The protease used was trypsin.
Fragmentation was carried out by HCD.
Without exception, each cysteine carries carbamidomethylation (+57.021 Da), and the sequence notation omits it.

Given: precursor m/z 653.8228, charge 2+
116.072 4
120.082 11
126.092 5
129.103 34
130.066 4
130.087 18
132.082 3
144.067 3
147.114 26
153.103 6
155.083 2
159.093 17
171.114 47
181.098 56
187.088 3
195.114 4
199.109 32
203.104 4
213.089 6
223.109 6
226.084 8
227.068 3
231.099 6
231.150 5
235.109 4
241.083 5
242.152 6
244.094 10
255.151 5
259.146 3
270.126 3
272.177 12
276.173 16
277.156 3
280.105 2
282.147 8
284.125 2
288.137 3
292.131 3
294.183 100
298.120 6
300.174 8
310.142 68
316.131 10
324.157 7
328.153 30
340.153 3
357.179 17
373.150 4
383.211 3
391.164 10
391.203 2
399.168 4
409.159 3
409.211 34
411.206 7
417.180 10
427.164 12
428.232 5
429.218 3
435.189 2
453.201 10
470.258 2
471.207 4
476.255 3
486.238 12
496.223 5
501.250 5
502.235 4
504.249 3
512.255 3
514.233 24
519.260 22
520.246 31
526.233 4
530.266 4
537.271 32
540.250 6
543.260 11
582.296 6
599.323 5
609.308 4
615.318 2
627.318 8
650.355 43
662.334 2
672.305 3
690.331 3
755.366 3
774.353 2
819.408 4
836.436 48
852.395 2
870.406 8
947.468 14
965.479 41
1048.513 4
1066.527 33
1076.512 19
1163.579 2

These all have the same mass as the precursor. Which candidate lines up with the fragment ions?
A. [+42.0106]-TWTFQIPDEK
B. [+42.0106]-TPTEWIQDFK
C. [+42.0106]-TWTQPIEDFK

Option B: [+42.0106]-TPTEWIQDFK.

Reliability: 99%
Identified fragments: {"y2": 294.183, "PTE-H2O internal": 310.142, "PT-H2O internal": 181.098, "y6": 836.436, "PT-CO internal": 171.114, "y5": 650.355, "y7": 965.479, "y1-H2O": 129.103, "y3": 409.211, "y8": 1066.527, "PT internal": 199.109, "y4": 537.271, "y4-NH3": 520.246, "PTE internal": 328.153, "y1": 147.114, "PTEW internal": 514.233, "y4-H2O": 519.260, "y1-NH3": 130.087, "IQD internal": 357.179, "imm W": 159.093, "y2-H2O": 276.173, "y7-H2O": 947.468, "WI-CO internal": 272.177, "WIQD internal": 543.260, "imm F": 120.082, "QD internal": 244.094, "b4-H2O": 453.201, "QDF internal": 391.164, "TEW internal": 417.180, "EW internal": 316.131, "WI internal": 300.174, "PTEWI internal": 627.318, "EWI-H2O internal": 411.206, "b3-H2O": 324.157, "b2-H2O": 223.109, "y9 2+": 582.296, "IQ internal": 242.152, "EW-H2O internal": 298.120, "TE-H2O internal": 213.089, "TE internal": 231.099, "WIQ internal": 428.232, "TEWI internal": 530.266, "y8-H2O": 1048.513, "TEW-H2O internal": 399.168, "a1": 116.072, "y6-NH3": 819.408, "TE-CO internal": 203.104, "b4": 471.207, "EWI internal": 429.218, "b1": 144.067, "IQDF internal": 504.249, "y2-NH3": 277.156, "EW-CO internal": 288.137, "y3-H2O": 391.203, "y9": 1163.579}